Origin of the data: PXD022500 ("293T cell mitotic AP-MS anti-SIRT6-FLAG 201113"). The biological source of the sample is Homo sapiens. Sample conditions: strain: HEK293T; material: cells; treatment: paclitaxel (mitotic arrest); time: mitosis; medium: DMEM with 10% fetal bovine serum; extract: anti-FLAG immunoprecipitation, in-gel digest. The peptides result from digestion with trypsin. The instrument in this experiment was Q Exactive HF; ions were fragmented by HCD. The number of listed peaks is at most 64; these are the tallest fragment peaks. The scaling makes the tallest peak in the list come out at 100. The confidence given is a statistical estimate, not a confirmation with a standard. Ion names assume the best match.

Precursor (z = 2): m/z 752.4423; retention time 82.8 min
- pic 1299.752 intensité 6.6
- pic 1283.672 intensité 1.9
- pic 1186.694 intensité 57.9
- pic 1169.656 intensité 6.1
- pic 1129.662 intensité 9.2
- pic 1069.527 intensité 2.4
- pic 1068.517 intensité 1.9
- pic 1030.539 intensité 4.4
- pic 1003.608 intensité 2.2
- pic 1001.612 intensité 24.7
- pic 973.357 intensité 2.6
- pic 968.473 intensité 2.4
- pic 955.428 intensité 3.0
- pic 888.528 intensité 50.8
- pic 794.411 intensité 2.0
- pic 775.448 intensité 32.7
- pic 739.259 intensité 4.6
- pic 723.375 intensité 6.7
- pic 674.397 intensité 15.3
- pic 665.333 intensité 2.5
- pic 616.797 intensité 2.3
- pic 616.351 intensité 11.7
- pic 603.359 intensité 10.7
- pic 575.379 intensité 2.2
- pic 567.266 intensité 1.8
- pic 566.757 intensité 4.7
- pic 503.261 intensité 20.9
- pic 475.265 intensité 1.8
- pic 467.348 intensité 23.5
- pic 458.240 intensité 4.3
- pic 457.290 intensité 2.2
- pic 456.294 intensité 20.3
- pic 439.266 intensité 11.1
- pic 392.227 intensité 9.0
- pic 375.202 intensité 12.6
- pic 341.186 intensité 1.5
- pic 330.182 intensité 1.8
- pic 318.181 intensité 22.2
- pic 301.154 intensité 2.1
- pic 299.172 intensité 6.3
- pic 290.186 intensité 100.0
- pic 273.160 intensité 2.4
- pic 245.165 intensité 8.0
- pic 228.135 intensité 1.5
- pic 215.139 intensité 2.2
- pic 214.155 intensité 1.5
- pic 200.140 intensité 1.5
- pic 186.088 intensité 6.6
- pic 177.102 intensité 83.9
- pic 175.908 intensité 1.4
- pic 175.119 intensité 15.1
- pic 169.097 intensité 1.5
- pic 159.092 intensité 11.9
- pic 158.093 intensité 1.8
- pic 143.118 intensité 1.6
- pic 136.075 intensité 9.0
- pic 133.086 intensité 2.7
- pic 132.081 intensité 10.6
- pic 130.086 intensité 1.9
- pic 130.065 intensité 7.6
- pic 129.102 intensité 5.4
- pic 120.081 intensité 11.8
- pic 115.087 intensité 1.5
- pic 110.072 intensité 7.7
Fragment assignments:
175.12  y1
456.29  y4
603.36  y5
674.40  y6
775.45  y7
888.53  y8
1001.61  y9
1129.66  y10
375.20  b3
503.26  b4
616.35  b5
158.09  y1-NH3
439.27  y4-NH3
475.27  a4
120.08  imm F
Candidate: [+43.0058]-FLAQILTAFPALR (very likely, 85%)
Modifications: carbamylation on the N-terminus | Molecular formula: C72H114N18O17 | Theoretical neutral mass: 1502.8609 Da | Error: +6.1 ppm | Bond coverage: 8 of 12 | Source protein: Gem-associated protein 4 (GEMIN4, P57678) | Residues: 577-589 | Taxon: Homo sapiens | Residues whose order the peaks leave open: F1-A3, P10-L12